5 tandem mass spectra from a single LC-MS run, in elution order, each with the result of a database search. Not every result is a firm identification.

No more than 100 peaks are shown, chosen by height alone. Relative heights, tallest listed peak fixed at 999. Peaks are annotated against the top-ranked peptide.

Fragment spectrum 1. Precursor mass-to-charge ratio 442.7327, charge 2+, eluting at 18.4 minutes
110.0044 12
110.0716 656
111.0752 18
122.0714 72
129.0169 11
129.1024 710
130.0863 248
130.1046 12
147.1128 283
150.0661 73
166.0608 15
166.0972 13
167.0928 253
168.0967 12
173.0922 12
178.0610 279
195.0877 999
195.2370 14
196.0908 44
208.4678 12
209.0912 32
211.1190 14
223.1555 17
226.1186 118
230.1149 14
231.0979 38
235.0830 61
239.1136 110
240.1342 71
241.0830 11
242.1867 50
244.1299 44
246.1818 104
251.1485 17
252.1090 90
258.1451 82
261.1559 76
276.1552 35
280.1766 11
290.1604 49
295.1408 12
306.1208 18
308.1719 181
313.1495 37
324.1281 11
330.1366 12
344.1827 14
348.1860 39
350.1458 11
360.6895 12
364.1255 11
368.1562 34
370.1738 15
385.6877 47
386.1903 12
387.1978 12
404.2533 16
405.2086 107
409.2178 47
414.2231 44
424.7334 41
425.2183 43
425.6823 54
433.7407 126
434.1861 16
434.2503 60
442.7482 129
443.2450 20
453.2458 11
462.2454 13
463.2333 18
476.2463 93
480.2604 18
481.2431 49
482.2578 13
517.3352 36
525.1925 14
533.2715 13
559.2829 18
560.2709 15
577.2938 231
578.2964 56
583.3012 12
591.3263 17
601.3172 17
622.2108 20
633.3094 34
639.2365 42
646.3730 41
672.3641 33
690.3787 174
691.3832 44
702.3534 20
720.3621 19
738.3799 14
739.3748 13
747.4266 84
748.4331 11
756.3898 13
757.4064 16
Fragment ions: 110.07 immonium H, 111.08 immonium H isotope, 129.10 y_1-H2O, 130.09 y_1-NH3, 130.10 y_1-H2O isotope, 147.11 y_1, 167.09 a_2, 168.10 a_2 isotope, 173.09 int. TA, 195.09 b_2, 196.09 b_2 isotope, 223.16 int. HI-CO, 230.11 y_5-NH3++, 244.13 y_2-NH3, 251.15 int. HI, 261.16 y_2, 280.18 a_3, 290.16 b_3-H2O, 308.17 b_3, 348.19 y_3, 387.20 y_4-H2O, 405.21 y_4, 409.22 b_4, 414.22 y_8++, 462.25 b_5-H2O, 476.25 y_5, 480.26 b_5, 559.28 y_6-H2O, 560.27 y_6-NH3, 577.29 y_6, 578.30 y_6 isotope, 672.36 y_7-H2O, 690.38 y_7, 691.38 y_7 isotope
Match: GHITAGSNK [confident]
Molecular formula: C36H61N13O13; Calculated mass: 883.4512 Da; Backbone bonds with an ion: 8 of 8; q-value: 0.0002

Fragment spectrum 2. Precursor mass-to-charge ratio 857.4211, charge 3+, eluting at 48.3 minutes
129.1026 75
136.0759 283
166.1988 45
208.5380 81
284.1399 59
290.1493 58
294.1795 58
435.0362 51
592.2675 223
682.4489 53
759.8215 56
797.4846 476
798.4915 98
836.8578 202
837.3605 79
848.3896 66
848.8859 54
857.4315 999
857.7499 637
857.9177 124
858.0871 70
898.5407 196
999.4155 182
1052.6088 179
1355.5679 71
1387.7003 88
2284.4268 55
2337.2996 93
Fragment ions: 129.10 y_1-H2O, 136.08 immonium Y, 294.18 y_2, 592.27 y_9++, 682.45 b_6, 759.82 y_12++, 797.48 b_7, 798.49 b_7 isotope, 836.86 y_14++, 837.36 y_14++ isotope, 898.54 b_8, 999.42 y_7, 1052.61 b_10, 1355.57 y_11, 1387.70 b_13
Match: LRLTVVDTPGYGDAINC[Carbamidomethyl]RDC[Carbamidomethyl]FK [fairly confident]
Molecular formula: C110H176N32O35S2; Calculated mass: 2569.2417 Da; Backbone bonds with an ion: 8 of 21; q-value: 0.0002

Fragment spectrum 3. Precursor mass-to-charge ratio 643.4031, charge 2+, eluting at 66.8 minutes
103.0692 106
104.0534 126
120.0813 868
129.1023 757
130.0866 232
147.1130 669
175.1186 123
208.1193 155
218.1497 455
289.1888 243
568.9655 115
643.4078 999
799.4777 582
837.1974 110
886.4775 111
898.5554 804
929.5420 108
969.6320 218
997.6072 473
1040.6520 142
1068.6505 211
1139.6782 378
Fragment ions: 120.08 immonium F, 129.10 y_1-H2O, 130.09 y_1-NH3, 147.11 y_1, 218.15 y_2, 289.19 y_3, 799.48 b_7, 898.56 b_8, 929.54 y_9-NH3, 997.61 b_9, 1040.65 a_10, 1068.65 b_10, 1139.68 b_11
Match: [Acetyl]-ALLRGVFVVAAK [fairly confident]
Molecular formula: C61H104N16O14; Calculated mass: 1284.7918 Da; Backbone bonds with an ion: 5 of 11; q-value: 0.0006

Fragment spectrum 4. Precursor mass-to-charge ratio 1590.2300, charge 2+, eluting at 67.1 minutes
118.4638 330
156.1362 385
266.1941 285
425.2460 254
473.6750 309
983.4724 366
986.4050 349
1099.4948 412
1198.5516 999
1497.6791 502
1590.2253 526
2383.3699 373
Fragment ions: 983.47 y_8, 986.41 b_8, 1099.49 b_9, 1198.55 b_10, 1497.68 b_13, 1590.23 parent++
Match: C[Carbamidomethyl]SLEMIDHIVGNQPDQEMVSASEWYLK [tentative]

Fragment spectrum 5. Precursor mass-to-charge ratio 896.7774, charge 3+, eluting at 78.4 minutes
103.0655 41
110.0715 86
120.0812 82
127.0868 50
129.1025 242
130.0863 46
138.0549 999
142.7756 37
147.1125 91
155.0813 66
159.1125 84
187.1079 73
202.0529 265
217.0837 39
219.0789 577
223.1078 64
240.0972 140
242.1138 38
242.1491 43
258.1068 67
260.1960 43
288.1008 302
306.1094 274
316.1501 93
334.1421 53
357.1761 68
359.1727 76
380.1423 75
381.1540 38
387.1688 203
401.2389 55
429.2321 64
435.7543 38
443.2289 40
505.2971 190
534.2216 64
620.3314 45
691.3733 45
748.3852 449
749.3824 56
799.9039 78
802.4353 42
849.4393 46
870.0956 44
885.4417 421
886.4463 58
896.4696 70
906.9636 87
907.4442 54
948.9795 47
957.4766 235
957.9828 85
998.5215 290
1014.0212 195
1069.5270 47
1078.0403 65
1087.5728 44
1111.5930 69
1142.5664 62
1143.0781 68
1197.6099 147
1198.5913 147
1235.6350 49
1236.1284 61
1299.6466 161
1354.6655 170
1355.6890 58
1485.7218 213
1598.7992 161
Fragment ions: 110.07 immonium H, 129.10 y_1-H2O, 130.09 y_1-NH3, 147.11 y_1, 155.08 b_2-CH4SO, 159.11 int. SV-CO, 187.11 int. SV, 219.08 b_2, 240.10 int. EQ-H2O, 242.11 b_3-CH4SO, 242.15 int. QL, 258.11 int. EQ, 260.20 y_2, 288.10 b_3-H2O, 306.11 b_3, 316.15 int. SVE, 334.14 int. M[Oxidation]SV, 357.18 int. VEQ, 359.17 int. LMN, 387.17 b_4-H2O, 429.23 int. LTDV, 443.23 y_9++, 505.30 y_5, 534.22 b_5, 620.33 y_6, 691.37 y_7, 748.39 y_8, 749.38 y_8 isotope, 799.90 y_15++, 849.44 y_16++, 885.44 y_9, 886.45 y_9 isotope, 906.96 y_17++, 948.98 y_18-NH3++, 957.48 y_18++, 957.98 y_18++ isotope, 998.52 y_10, 1014.02 y_19++, 1069.53 y_20-NH3++, 1078.04 y_20++, 1111.59 y_11, 1142.57 y_21++, 1143.08 y_21++ isotope, 1235.64 y_23++, 1236.13 y_23++ isotope, 1354.67 y_13, 1485.72 y_14, 1598.80 y_15
Match: AM[Oxidation]SVEQLTDVLMNEILHGADGTSIK [confident]
Molecular formula: C113H190N30O41S2; Calculated mass: 2687.3146 Da; Backbone bonds with an ion: 20 of 24; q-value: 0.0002

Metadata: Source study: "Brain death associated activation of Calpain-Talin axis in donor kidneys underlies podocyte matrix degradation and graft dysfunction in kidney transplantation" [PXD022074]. Sample species: Homo sapiens. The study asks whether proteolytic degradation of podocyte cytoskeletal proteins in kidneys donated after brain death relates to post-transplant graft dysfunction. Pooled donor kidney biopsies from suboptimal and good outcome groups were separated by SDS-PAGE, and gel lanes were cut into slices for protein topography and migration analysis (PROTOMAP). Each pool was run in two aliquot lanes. Protease used: trypsin. Tandem mass spectra were obtained on Q Exactive HF.